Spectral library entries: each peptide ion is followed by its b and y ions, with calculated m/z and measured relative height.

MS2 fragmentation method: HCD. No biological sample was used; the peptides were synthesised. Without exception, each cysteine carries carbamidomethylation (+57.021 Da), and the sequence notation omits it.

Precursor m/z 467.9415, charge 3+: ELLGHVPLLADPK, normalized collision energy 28
	244.166; 100 "y2"
	543.314; 35 "y5"
	753.451; 25 "y7"
	580.345; 21 "y11^2"
	430.230; 20 "y4"
	147.113; 14 "y1"
	523.803; 11 "y10^2"
	377.229; 9 "y7^2"
	859.504; 9 "b8"
	852.519; 7 "y8"
	243.134; 6 "b2"
	550.298; 5 "b5"
	656.398; 4 "y6"
	649.367; 4 "b6"
	486.797; 3 "b9^2"
	495.293; 3 "y9^2"
	272.160; 3 "y5^2"

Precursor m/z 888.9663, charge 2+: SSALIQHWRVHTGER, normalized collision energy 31
	175.119; 100 "y1"
	359.193; 59 "b4"
	246.108; 42 "b3"
	1602.814; 40 "b14"
	737.389; 27 "b13^2"
	737.394; 27 "b7"
	599.290; 26 "y5"
	698.358; 25 "y6"
	801.910; 25 "b14^2"
	801.934; 25 "y13^2"
	472.277; 17 "b5"
	462.231; 15 "y4"
	361.183; 14 "y3"
	589.302; 13 "y9^2"
	923.473; 12 "b8"
	1079.574; 12 "b9"
	1315.702; 12 "b11"
	709.874; 12 "y11^2"
	1178.643; 12 "b10"
	658.355; 9 "b11^2"
	1040.538; 9 "y8"
	766.416; 8 "y12^2"
	600.335; 8 "b6"
	845.450; 7 "y14^2"
	653.332; 6 "y10^2"
	1418.740; 5 "y11"
	540.291; 5 "b9^2"

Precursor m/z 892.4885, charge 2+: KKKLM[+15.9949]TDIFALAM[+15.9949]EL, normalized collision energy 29
	688.902; 100 "b12^2"
	408.180; 80 "y3"
	826.941; 80 "b14^2"
	762.420; 77 "b13^2"
	1305.760; 61 "b11"
	653.384; 60 "b11^2"
	1376.797; 50 "b12"
	479.217; 42 "y4"
	596.842; 41 "b10^2"
	1192.676; 40 "b10"
	1121.639; 22 "b9"
	974.570; 19 "b8"
	592.301; 15 "y5"
	257.197; 14 "b2"
	261.145; 13 "y2"
	861.486; 13 "b7"
	663.338; 12 "y6"
	810.407; 9 "y7"
	645.412; 7 "b5"
	498.376; 5 "b4"
	385.292; 5 "b3"
	132.102; 3 "y1"

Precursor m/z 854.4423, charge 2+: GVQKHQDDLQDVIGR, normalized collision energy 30
	1295.634; 100 "y11"
	1158.575; 61 "y10"
	648.321; 53 "y11^2"
	1030.516; 44 "y9"
	800.462; 38 "y7"
	444.293; 36 "y4"
	712.368; 34 "y12^2"
	285.156; 30 "b3"
	915.489; 29 "y8"
	908.422; 25 "b8"
	776.397; 23 "y13^2"
	232.140; 11 "y2"
	157.097; 11 "b2"
	793.395; 10 "b7"
	678.368; 9 "b6"
	175.119; 6 "y1"

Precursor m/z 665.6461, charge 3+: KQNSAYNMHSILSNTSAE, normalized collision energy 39
	148.060; 100 "y1"
	581.259; 58 "b10^2"
	219.098; 43 "y2"
	537.743; 22 "b9^2"
	937.420; 15 "b8"
	637.801; 13 "b11^2"
	694.343; 10 "b12^2"
	806.379; 8 "b7"
	737.859; 6 "b13^2"
	257.161; 5 "b2"
	529.273; 5 "b5"
	371.204; 4 "b3"
	458.236; 3 "b4"
	692.336; 3 "b6"
	1074.479; 3 "b9"
	1161.511; 2 "b10"
	306.130; 2 "y3"

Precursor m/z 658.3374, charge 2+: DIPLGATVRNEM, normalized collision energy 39
	877.420; 100 "y8"
	990.504; 39 "y9"
	1087.556; 19 "y10"
	749.361; 16 "y6"
	820.398; 11 "y7"
	648.313; 7 "y5"
	229.118; 6 "b2"
	549.245; 6 "y4"
	326.171; 5 "b3"
	544.282; 4 "y10^2"
	150.058; 3 "y1"
	393.144; 1 "y3"
	496.277; 1 "b5"
	495.755; 1 "y9^2"
	923.531; 1 "b9"

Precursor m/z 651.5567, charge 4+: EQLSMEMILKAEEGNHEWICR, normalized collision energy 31
	745.011; 100 "y18^3"
	716.001; 40 "y17^3"
	782.706; 40 "y19^3"
	672.321; 37 "y16^3"
	821.394; 37 "y13^2"
	764.852; 36 "y12^2"
	700.804; 33 "y11^2"
	258.108; 25 "b2"
	634.313; 25 "y4"
	629.306; 24 "y15^3"
	763.356; 18 "y5"
	877.936; 17 "y14^2"
	943.456; 16 "y15^2"
	1007.977; 16 "y16^2"
	175.119; 10 "y1"
	600.764; 10 "y9^2"
	448.234; 8 "y3"
	536.243; 8 "y8^2"
	585.626; 6 "y14^3"
	335.150; 6 "y2"
	450.711; 6 "y6^2"
	1073.498; 5 "y17^2"
	510.237; 5 "y12^3"
	665.286; 4 "y10^2"
	547.932; 3 "y13^3"
	507.732; 2 "y7^2"

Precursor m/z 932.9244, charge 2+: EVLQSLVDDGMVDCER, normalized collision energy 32
	1096.403; 100 "y9"
	866.349; 81 "y7"
	1395.588; 81 "y12"
	1195.472; 76 "y10"
	981.376; 58 "y8"
	1308.556; 53 "y11"
	229.118; 38 "b2"
	464.192; 24 "y3"
	1523.646; 21 "y13"
	579.219; 19 "y4"
	175.119; 13 "y1"

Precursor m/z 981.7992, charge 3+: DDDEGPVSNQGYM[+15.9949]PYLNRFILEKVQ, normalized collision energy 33
	346.088; 100 "b3"
	147.076; 86 "y1"
	231.061; 85 "b2"
	374.240; 85 "y3"
	760.435; 70 "y12^2"
	246.145; 58 "y2"
	503.282; 45 "y4"
	1108.562; 44 "y18^2"
	943.995; 32 "y15^2"
	616.366; 31 "y5"
	1146.663; 30 "y9"
	833.953; 27 "y13^2"
	532.152; 26 "b5"
	728.273; 20 "b7"
	1065.046; 19 "y17^2"
	475.131; 19 "b4"
	629.205; 17 "b6"
	573.835; 14 "y9^2"
	1519.863; 13 "y12"
	630.377; 13 "y10^2"
	1206.623; 12 "y20^2"
	1008.025; 12 "y16^2"
	711.909; 9 "y11^2"
	1235.133; 7 "y21^2"
	915.485; 7 "y14^2"
	815.305; 7 "b8"
	876.519; 7 "y7"
	1259.747; 7 "y10"
	729.451; 6 "y6"
	1032.620; 5 "y8"
	516.814; 4 "y8^2"

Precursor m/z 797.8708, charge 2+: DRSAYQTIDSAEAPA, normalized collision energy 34
	187.108; 100 "y2"
	1337.597; 13 "b12"
	258.145; 11 "y3"
	1050.485; 10 "b9"
	1408.634; 9 "b13"
	822.374; 8 "b7"
	721.326; 8 "b6"
	935.458; 6 "b8"
	593.268; 4 "b5"
	411.691; 3 "b7^2"
	569.262; 3 "b10^2"
	1208.554; 3 "b11"
	1137.517; 3 "b10"
	525.746; 3 "b9^2"
	468.233; 3 "b8^2"
	272.135; 2 "b2"
	430.204; 2 "b4"
	359.167; 1 "b3"

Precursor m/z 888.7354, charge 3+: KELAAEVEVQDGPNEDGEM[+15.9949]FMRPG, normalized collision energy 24
	329.193; 100 "y3"
	870.457; 83 "b8"
	698.287; 80 "y12^2"
	726.798; 67 "y13^2"
	969.525; 66 "b9"
	173.092; 62 "y2"
	741.414; 53 "b7"
	1055.428; 52 "y9"
	754.337; 45 "y6"
	883.380; 44 "y7"
	940.402; 38 "y8"
	607.302; 38 "y5"
	642.346; 37 "b6"
	1269.632; 35 "b12"
	1212.611; 34 "b11"
	1097.584; 29 "b10"
	513.303; 28 "b5"
	805.389; 28 "b15^2"
	848.341; 28 "y15^2"
	1246.557; 24 "b22^2"
	460.234; 23 "y4"
	1184.471; 20 "y10"
	1395.567; 18 "y12"
	784.311; 18 "y14^2"
	897.875; 17 "y16^2"
	442.266; 15 "b4"
	1168.506; 15 "b21^2"
	1452.588; 13 "y13"
	485.266; 13 "b9^2"
	606.809; 12 "b11^2"
	435.732; 11 "b8^2"

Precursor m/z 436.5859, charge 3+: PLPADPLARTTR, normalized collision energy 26
	549.307; 100 "y10^2"
	407.748; 30 "y7^2"
	211.144; 10 "b2"
	605.849; 4 "y11^2"
	500.780; 4 "y9^2"
	465.262; 2 "y8^2"
	494.261; 1 "b5"
	175.119; 1 "y1"
	814.489; 1 "y7"

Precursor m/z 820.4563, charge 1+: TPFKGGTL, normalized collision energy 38
	199.108; 100 "b2"
	475.287; 87 "y5"
	346.176; 45 "b3"
	474.271; 19 "b4"